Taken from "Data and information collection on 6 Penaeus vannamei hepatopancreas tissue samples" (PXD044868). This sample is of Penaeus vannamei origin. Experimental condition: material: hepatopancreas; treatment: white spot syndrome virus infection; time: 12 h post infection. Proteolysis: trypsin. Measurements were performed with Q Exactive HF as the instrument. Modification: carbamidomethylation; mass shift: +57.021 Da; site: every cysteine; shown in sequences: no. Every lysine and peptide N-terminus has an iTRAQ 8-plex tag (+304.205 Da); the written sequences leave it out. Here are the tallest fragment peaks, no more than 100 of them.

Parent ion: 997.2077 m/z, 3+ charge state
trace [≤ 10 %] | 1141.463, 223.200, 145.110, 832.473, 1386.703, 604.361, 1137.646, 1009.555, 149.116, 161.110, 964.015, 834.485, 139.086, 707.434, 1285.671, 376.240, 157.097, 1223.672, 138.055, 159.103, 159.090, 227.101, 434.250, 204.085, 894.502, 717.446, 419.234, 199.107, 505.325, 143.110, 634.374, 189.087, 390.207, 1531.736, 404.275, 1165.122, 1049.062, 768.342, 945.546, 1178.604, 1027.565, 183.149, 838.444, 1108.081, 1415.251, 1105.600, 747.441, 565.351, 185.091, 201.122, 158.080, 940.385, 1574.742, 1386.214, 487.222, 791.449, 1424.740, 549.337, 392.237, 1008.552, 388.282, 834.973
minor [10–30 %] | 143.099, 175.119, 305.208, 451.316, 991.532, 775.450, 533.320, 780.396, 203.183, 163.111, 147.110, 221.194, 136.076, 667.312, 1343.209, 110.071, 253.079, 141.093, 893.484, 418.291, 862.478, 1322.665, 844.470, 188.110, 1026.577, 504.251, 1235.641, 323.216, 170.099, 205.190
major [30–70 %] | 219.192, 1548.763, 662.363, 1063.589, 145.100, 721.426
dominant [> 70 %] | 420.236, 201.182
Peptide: DIEISFKPESGDGLILYNSQR
Assignment confidence: confident
PTMs: only the fixed ones
Mass error: -0.2 ppm
Intensity explained: 45%
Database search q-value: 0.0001
Taxon: Penaeus vannamei
Order not fixed by the main ion series: P8-E9, G13-L14, S19-Q20
Peaks accounted for:
| m/z | ion |
|---|---|
| 420.24 | b1+ |
| 1548.76 | y14+ |
| 662.36 | b3+ |
| 1063.59 | y9+ |
| 721.43 | b7++ |
| 175.12 | y1+ |
| 991.53 | parent-NH3+++ |
| 775.45 | b4+ |
| 533.32 | b2+ |
| 780.40 | y6+ |
| 136.08 | Y immonium |
| 667.31 | y5+ |
| 893.48 | y7+ |
| 862.48 | b5+ |
| 1322.67 | y12+ |
| 844.47 | b5-H2O+ |
| 504.25 | y4+ |
| 1235.64 | y11+ |
| 1009.56 | b6+ |
| 964.02 | b12++ |
| 834.49 | b9++ |
| 1285.67 | y20++ |
| 227.10 | internal PE |
| 199.11 | internal PE-CO |
| 505.33 | a2+ |
| 634.37 | a3+ |
| 390.21 | y3+ |
| 1531.74 | y14-NH3+ |
| 1049.06 | b14++ |
| 1178.60 | y10+ |
| 1108.08 | y17++ |
| 1105.60 | b15++ |
| 201.12 | internal IS |
| 487.22 | y4-NH3+ |
| 392.24 | a1+ |